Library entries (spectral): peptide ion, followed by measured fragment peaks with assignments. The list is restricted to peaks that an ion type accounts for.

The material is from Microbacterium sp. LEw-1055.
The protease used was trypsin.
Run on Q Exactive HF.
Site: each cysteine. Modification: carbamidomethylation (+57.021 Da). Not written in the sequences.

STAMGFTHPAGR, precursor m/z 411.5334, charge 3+
104.053	18	M immonium
110.072	69	H immonium
120.081	32	F immonium
145.098	13	int. TA-CO
155.082	5	int. TA-H2O
161.092	40	a2
169.098	5	int. PA
171.077	61	b2-H2O
173.093	4	int. TA
175.090	27	int. AM-CO
175.119	13	y1
189.070	4	int. MG
189.086	19	b2
203.085	11	int. AM
211.119	4	int. TH-CO
232.141	3	y2
239.114	10	int. TH
242.114	14	b3-H2O
260.106	5	int. AMG
303.178	4	y3
306.146	4	int. GFT
336.140	4	int. MGF
382.219	4	y4-H2O
383.205	11	y4-NH3
400.231	100	y4
537.285	18	y5
638.342	20	y6
785.404	4	y7
842.426	21	y8
Match probability: 0.99

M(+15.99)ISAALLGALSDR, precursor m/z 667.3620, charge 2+
175.119	47	y1
197.128	5	b2-CH4SO
230.114	6	int. SAA
233.132	100	a2
261.127	31	b2
284.161	6	b3-CH4SO
330.148	5	b3-H2O
348.156	7	b3
490.241	5	b5
561.293	5	y5
618.318	30	y6
731.408	27	y7
844.482	20	y8
915.525	15	y9
986.555	16	y10
1073.596	42	y11
Match probability: 0.99